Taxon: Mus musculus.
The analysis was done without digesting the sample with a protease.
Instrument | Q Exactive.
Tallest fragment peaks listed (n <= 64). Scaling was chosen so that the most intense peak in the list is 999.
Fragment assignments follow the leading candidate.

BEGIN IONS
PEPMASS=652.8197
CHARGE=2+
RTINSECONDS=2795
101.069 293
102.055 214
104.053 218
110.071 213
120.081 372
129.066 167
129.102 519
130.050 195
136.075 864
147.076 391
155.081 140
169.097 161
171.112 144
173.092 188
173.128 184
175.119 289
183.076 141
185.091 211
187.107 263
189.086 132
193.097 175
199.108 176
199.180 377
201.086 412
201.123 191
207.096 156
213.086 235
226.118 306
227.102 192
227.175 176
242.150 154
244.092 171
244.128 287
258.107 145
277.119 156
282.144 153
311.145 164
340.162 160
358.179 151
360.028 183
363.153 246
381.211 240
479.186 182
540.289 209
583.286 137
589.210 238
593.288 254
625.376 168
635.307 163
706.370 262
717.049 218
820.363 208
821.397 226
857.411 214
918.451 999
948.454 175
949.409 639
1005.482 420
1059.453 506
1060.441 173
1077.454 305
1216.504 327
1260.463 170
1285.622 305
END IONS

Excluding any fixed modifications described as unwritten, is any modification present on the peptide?
Modifications to report: none.

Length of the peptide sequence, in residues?
12 amino acid residues.

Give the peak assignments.
175.119 → y1+
593.288 → y5+
706.370 → y6+
821.397 → y7+
918.451 → y8+
1005.482 → y9+
201.086 → b2+
183.076 → b2-H2O+
282.144 → b3-H2O+
102.055 → a1+
173.092 → a2+

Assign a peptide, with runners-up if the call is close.
- EAVSPDISTTER (0.99)

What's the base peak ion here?
The peak at m/z 918.451 belongs to y8+, i.e. the last 8 residues (PDISTTER), charge 1+.